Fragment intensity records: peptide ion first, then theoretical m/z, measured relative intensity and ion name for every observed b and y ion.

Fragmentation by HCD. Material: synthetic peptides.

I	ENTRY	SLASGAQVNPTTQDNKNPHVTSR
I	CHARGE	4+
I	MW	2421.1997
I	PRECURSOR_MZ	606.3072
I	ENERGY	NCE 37
(175.119,1604) y1
(201.123,1571) b2
(262.151,1050) y2
(272.160,703) b3
(300.167,974) y5^2
(348.693,1292) y6^2
(363.199,4429) y3
(405.714,344) y7^2
(462.267,2969) y4
(466.236,192) y12^3
(469.762,164) y8^2
(487.251,264) b6
(526.783,653) y9^2
(532.269,171) y14^3
(570.284,643) y15^3
(584.297,867) y10^2
(599.326,1296) y5
(615.310,267) b7
(648.326,1201) y11^2
(687.343,366) b20^3
(696.379,10000) y6
(698.850,1741) y12^2
(749.374,196) y13^2
(797.900,359) y14^2
(810.422,3757) y7
(854.922,481) y15^2
(938.517,849) y8
(1052.560,1371) y9
(1167.587,1110) y10
(1295.645,639) y11
(1396.693,306) y12

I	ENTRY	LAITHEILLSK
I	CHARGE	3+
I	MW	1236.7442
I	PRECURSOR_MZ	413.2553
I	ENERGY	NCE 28
(147.113,1254) y1
(185.128,2866) b2
(234.145,2172) y2
(333.184,244) b6^2
(347.229,1125) y3
(420.253,5176) y7^2
(460.313,748) y4
(470.777,7227) y8^2
(527.319,6694) y9^2
(562.837,10000) y10^2
(573.397,808) y5
(665.362,872) b6
(702.440,1516) y6
(778.446,1259) b7
(839.499,1775) y7
(891.530,753) b8
(940.546,1951) y8

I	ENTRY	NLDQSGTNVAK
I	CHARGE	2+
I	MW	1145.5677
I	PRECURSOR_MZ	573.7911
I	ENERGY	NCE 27
(147.113,542) y1
(218.150,1210) y2
(228.134,5410) b2
(317.218,284) y3
(343.161,1372) b3
(402.714,243) y8^2
(431.261,345) y4
(460.228,179) y9^2
(471.220,413) b4
(516.770,562) y10^2
(532.309,326) y5
(558.252,353) b5
(589.330,2166) y6
(615.273,36) b6
(676.362,3938) y7
(716.321,47) b7
(804.421,2441) y8
(830.364,43) b8
(919.448,10000) y9
(929.432,289) b9
(1000.469,69) b10
(1032.532,129) y10

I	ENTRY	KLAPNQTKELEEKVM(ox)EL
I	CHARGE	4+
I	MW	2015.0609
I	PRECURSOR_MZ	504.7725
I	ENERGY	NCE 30
(132.102,10000) y1
(242.186,1695) b2
(261.145,347) y2
(262.663,866) b5^2
(313.223,6740) b3
(318.175,241) y5^2
(326.692,473) b6^2
(377.216,396) b7^2
(408.180,551) y3
(410.276,1612) b4
(505.785,3359) b9^2
(524.319,1668) b5
(536.970,1053) b14^3
(562.327,2486) b10^2
(568.622,573) y14^3
(585.982,2207) b15^3
(626.848,1951) b11^2
(628.996,4010) b16^3
(629.996,419) y16^3
(632.329,575) y10^2
(635.343,2378) y5
(652.378,1050) b6
(682.853,1991) y11^2
(691.370,2931) b12^2
(746.882,693) y12^2
(753.425,1303) b7
(755.417,1359) b13^2
(764.386,1534) y6
(881.520,531) b8
(893.428,421) y7
(1006.513,309) y8

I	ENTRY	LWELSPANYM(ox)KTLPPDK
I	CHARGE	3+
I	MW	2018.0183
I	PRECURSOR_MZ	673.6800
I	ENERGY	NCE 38
(147.113,1755) y1
(262.140,661) y2
(300.171,2793) b2
(359.193,3101) y3
(429.213,813) b3
(456.245,10000) y4
(569.329,644) y5
(611.810,203) y10^2
(629.329,156) b5
(647.329,156) y11^2
(670.377,462) y6
(695.855,756) y12^2
(725.855,210) b12^2
(739.371,329) y13^2
(798.472,412) y7
(945.507,263) y8
(1108.571,211) y9
(1222.614,323) y10
(1293.651,183) y11

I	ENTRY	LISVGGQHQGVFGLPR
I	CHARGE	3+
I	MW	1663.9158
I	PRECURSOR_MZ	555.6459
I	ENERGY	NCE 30
(175.119,515) y1
(227.175,2101) b2
(272.172,797) y2
(314.207,391) b3
(442.277,610) y4
(505.780,467) y9^2
(589.346,791) y5
(598.320,602) y11^2
(626.831,3010) y12^2
(676.365,1294) y13^2
(719.881,10000) y14^2
(745.436,1007) y7
(776.423,738) y15^2
(873.494,822) y8
(1010.553,529) y9

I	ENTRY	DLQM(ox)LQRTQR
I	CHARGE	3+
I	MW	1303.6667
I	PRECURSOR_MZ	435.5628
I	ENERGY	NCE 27
(175.119,358) y1
(229.118,938) b2
(280.667,407) y4^2
(303.178,49) y2
(344.696,818) y5^2
(357.177,154) b3
(401.238,1247) y6^2
(404.225,185) y3
(474.756,3640) y7^2
(504.212,103) b4
(538.785,10000) y8^2
(595.327,142) y9^2
(617.296,29) b5

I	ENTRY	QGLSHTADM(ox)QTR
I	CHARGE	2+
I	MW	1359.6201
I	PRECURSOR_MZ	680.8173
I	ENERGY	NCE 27
(175.119,1543) y1
(186.087,1998) b2
(299.171,3794) b3
(386.203,1890) b4
(404.225,1119) y3
(488.219,5967) y8^2
(523.262,4221) b5
(531.735,6196) y9^2
(551.261,8857) y4
(588.277,2346) y10^2
(616.788,2803) y11^2
(624.310,1449) b6
(666.288,3201) y5
(737.325,7974) y6
(810.374,1986) b8
(838.372,10000) y7
(975.431,4089) y8
(1062.463,5547) y9

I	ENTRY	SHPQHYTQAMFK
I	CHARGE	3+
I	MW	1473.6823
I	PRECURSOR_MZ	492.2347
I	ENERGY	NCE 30
(147.113,1711) y1
(225.098,10000) b2
(294.138,425) b5^2
(294.181,1417) y2
(363.186,987) y6^2
(375.670,159) b6^2
(425.222,737) y3
(426.193,229) b7^2
(450.210,253) b4
(490.223,845) b8^2
(496.259,911) y4
(513.247,1718) y8^2
(525.741,1726) b9^2
(587.268,1160) b5
(624.317,603) y5
(625.803,5303) y10^2
(725.365,2112) y6
(888.428,2004) y7
(1025.487,1947) y8

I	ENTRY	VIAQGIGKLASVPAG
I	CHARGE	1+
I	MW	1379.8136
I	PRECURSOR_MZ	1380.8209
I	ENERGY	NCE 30
(213.160,1005) b2
(284.197,1115) b3
(412.255,862) b4
(469.277,5581) b5
(582.361,4194) b6
(639.382,970) b7
(742.446,946) y8
(767.477,2180) b8
(799.467,1440) y9
(880.561,8428) b9
(951.599,5771) b10
(1038.631,2375) b11
(1137.699,10000) b12